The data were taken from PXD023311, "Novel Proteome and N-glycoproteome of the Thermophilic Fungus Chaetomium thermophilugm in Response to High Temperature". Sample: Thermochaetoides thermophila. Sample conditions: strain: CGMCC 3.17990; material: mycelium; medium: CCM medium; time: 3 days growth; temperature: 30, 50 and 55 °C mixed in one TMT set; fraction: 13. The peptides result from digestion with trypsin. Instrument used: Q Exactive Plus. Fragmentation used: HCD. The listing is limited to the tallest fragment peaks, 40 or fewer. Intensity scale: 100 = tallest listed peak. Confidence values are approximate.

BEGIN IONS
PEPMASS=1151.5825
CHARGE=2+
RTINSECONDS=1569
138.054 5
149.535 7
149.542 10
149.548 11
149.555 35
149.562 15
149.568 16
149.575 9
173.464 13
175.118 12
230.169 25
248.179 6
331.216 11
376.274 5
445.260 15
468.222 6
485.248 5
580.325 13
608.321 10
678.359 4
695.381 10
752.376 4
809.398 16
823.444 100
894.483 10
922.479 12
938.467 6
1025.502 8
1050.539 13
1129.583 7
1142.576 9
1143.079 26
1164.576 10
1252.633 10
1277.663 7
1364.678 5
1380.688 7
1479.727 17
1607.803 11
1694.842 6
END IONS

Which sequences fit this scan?
(+229.16)-TNYSGGIQGGISN(+0.98)GAPIYFR
How sure: confident

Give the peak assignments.
175.118 = y1 | 485.248 = y3 | 695.381 = y5 | 823.444 = y7 | 938.467 = y8 | 1025.502 = y9 | 1252.633 = y12 | 1380.688 = y13 | 1694.842 = y17 | 331.216 = b1 | 445.260 = b2 | 608.321 = b3 | 752.376 = b5 | 809.398 = b6 | 922.479 = b7 | 1050.539 = b8 | 1164.576 = b10 | 1277.663 = b11 | 1479.727 = b13 | 468.222 = y3-17 | 678.359 = y5-17 | 580.325 = a3 | 894.483 = a7 | 1142.576 = prec-18^2 | 1143.079 = prec-17^2 | 230.169 = intact tag